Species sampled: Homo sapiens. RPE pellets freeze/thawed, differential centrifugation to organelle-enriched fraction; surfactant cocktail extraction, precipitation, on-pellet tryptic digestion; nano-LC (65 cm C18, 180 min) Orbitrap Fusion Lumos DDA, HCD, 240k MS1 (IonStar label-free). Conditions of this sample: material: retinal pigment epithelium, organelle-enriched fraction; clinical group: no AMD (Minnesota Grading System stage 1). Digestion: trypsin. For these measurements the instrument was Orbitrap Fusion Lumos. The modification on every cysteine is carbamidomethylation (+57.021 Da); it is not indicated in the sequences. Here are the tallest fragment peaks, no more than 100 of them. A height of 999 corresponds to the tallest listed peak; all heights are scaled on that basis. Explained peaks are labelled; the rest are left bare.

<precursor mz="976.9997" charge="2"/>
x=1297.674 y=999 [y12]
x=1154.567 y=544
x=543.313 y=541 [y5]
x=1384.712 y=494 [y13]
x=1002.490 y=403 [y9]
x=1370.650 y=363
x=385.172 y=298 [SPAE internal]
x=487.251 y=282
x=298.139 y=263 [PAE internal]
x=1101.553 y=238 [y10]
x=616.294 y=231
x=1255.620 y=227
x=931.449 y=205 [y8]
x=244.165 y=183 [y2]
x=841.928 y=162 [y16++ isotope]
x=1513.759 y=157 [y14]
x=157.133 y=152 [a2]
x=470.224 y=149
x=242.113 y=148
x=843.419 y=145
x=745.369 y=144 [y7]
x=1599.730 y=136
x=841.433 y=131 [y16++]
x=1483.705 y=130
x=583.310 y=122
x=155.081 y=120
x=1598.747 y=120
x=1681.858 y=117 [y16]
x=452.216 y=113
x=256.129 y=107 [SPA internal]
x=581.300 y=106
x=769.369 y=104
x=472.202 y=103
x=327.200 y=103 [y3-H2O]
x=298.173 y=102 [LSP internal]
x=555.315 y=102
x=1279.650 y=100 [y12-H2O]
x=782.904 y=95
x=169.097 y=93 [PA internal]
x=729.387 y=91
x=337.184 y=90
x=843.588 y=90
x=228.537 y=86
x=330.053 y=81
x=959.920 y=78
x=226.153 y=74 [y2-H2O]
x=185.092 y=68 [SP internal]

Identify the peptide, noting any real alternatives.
{"ALSPAESPVVAWSDPTTPK": 0.99}

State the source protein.
Cyclic nucleotide-gated channel beta-1 (CNGB1, Q14028), residues 527 to 545.

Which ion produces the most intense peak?
Ion: y12. m/z: 1297.674. Corresponds to the last 12 residues (PVVAWSDPTTPK), charge 1+.